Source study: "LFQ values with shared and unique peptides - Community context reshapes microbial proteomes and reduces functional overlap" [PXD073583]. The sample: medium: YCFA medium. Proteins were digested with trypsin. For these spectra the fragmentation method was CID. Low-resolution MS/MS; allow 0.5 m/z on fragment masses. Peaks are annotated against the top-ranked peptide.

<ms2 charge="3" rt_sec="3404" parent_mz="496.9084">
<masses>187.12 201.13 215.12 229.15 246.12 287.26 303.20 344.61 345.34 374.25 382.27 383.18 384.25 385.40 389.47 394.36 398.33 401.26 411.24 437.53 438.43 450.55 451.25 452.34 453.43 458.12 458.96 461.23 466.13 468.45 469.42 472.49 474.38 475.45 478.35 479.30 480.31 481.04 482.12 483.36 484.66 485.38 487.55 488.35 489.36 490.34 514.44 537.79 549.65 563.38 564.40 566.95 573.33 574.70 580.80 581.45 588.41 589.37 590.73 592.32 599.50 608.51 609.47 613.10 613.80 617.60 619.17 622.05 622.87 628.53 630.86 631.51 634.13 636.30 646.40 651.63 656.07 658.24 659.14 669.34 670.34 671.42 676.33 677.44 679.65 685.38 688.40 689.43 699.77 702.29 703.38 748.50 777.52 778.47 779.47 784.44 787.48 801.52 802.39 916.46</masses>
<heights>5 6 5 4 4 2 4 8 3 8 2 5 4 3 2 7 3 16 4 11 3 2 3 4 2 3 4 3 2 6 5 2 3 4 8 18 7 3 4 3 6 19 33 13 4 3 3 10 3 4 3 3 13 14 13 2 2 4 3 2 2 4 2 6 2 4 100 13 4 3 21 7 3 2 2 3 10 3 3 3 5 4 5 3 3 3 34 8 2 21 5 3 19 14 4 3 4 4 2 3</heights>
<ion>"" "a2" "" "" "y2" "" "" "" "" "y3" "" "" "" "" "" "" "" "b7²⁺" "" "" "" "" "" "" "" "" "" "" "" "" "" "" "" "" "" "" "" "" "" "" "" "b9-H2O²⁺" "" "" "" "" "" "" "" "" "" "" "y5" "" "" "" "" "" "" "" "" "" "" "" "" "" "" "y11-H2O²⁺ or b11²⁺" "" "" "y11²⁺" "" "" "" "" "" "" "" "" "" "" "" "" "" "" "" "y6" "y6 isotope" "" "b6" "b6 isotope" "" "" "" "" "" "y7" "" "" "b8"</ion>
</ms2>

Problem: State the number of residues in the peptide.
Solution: A total of 13 residues.

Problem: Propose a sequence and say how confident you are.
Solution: DIDMNLVDAQQAR
P(correct): 0.99

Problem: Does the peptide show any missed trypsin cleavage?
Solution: No site was missed.

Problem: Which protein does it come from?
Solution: DNA topoisomerase 1 (topA, A0A1M5YUR8, Butyrivibrio fibrisolvens), residues 130 to 142; it is shared, with other genes numbering 1.